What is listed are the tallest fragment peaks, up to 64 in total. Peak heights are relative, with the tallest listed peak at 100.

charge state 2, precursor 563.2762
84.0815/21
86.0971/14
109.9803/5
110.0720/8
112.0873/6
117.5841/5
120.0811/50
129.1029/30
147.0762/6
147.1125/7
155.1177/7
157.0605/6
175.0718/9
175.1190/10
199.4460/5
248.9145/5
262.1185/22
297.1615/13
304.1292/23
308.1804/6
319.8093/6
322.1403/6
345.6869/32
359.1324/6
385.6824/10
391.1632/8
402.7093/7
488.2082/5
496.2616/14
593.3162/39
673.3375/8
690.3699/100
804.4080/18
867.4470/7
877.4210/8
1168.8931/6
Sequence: SSFNPPPSHR 0.99
Precursor mass error: +1.4 ppm; Intensity explained: 70%; Backbone bonds with an ion: 6 of 9; Order not fixed by the main ion series: P7-H9
Peaks accounted for: y6 = 690.3699, F immonium = 120.0811, y5 = 593.3162, y6++ = 345.6869, b3-H2O = 304.1292, internal FN = 262.1185, y7 = 804.4080, y4 = 496.2616, y5++ = 297.1615, y1 = 175.1190, b2 = 175.0718, y6-NH3 = 673.3375, H immonium = 110.0720, y7++ = 402.7093, a2 = 147.0762, b3 = 322.1403, R-NH3 immonium = 112.0873, b2-H2O = 157.0605

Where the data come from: Origin (species): Arabidopsis thaliana. Experimental condition: material: seedlings; time: 8 days growth, 6 h biotin labelling; medium: liquid medium; extract: streptavidin-purified biotinylated proteins, on-bead trypsin digest. Enzymatic digestion was performed using trypsin. Instrument = Q Exactive Plus.